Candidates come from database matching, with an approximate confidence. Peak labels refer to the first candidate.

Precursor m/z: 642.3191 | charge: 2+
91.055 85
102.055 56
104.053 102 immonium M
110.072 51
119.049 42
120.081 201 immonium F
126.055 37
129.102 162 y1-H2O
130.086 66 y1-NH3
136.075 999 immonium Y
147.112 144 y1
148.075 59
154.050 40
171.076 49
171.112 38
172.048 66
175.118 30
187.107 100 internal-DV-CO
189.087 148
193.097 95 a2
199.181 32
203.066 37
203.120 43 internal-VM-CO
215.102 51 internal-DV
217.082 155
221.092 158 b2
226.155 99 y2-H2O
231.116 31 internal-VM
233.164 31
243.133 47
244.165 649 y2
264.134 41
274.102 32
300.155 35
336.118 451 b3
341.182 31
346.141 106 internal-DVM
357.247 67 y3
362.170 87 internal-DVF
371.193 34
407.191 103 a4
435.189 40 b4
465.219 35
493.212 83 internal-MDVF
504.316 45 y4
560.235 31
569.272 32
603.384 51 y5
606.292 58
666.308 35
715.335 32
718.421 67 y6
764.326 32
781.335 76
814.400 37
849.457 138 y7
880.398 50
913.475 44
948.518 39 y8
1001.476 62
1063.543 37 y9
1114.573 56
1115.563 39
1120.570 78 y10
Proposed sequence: YGDVMDVFIPK
Reliability: firm, 99%
Mods: none
Elemental formula: C60H90N12O17S
Monoisotopic mass: 1282.6268 Da
Mass error: -2.4 ppm
Matched intensity: 71%
Protein: TAR DNA-binding protein 43 (TARDBP, Q13148)
Residues: 214-224
Species: Homo sapiens
Neutral mass: 1282.624 Da

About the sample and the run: The sample analysed here came from Homo sapiens. Recorded for this sample: strain: K562; treatment: none (nuclear proteome); extract: nuclear extract, FASP digest; method: label-free, SAX fractionation; fraction: SAX pH 3. Dissociation method: HCD.